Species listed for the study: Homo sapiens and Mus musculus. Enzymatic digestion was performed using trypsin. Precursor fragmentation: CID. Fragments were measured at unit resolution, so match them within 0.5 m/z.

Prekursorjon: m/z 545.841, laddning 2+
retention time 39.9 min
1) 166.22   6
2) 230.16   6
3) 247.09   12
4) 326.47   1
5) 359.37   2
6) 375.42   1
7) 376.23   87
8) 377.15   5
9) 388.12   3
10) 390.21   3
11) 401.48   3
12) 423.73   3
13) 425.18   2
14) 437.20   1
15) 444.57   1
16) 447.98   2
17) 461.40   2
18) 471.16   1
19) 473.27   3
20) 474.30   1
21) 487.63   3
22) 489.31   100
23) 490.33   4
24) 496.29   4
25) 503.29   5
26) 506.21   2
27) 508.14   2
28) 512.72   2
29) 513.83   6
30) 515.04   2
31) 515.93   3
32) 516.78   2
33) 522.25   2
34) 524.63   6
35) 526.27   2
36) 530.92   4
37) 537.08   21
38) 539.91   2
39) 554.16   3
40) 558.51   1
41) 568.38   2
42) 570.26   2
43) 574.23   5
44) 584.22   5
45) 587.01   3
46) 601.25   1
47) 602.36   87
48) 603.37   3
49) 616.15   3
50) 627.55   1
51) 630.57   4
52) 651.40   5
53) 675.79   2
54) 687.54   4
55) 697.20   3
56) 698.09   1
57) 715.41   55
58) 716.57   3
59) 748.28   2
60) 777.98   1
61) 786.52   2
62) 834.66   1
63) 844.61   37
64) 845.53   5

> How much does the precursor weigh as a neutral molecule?
Using (m/z − 1.00728) × 2, the mass is 1089.667 Da.

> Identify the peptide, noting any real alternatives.
VM[+15.9949]ELLLK[+229.1629]
Reliability: near certain, 99%

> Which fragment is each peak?
b2: 247.09
y1: 376.23
y1+i: 377.15
y2: 489.31
y2+i: 490.33
y6^2: 496.29
p-H2O^2: 537.08
b5-H2O: 584.22
y3 or b5: 602.36
b6 or y4: 715.41
y5: 844.61
y5+i: 845.53

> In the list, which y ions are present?
y1, y2, y5 and y6.

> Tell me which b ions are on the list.
b2.

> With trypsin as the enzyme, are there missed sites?
No.

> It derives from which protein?
Ankyrin-1 (ANK1, P16157, Homo sapiens), residues 386 to 392 (other genes whose proteins hold it: 4).